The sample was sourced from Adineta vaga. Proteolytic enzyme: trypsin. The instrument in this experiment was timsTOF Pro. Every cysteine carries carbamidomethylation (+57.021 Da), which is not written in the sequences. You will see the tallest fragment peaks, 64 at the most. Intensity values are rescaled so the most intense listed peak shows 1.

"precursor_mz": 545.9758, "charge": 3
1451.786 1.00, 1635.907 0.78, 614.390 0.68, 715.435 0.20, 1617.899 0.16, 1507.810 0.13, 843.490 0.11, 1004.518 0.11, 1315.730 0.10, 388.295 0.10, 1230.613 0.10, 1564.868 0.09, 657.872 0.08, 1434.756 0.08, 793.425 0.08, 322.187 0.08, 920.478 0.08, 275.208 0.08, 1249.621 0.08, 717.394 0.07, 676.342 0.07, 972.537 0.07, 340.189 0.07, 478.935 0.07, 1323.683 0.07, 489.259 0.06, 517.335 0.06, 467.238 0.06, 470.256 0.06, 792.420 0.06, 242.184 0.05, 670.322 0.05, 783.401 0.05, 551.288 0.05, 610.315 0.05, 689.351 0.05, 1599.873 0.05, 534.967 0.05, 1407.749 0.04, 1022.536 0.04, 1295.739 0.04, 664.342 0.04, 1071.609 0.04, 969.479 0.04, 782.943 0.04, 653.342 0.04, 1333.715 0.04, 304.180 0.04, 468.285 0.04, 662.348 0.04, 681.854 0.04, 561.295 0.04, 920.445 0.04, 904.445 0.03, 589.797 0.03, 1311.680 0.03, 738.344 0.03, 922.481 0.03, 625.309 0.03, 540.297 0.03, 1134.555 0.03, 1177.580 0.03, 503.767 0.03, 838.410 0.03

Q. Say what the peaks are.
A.
y2: 275.208
y3: 388.295
y4: 517.335
y5: 614.390
y6: 715.435
y7: 843.490
y8: 972.537
y9: 1071.609
y11++: 657.872
y12: 1451.786
y13: 1564.868
y13++: 782.943
b3: 322.187
b7: 793.425
b9: 1022.536
y12-NH3: 1434.756
y12-H2O++: 717.394
b3-H2O: 304.180
b8-NH3: 904.445
b9-H2O: 1004.518
b10-H2O++: 551.288
b11-H2O: 1230.613
precursor-NH3+++: 540.297
precursor: 1635.907
PEI internal: 340.189
PEIK internal: 468.285

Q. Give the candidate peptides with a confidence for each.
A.
* AIHDKVEQTPEIKK - 99%

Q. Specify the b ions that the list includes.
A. b3, b7 and b9.

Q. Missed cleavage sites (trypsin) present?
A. It contains 2, located after K5 and K13.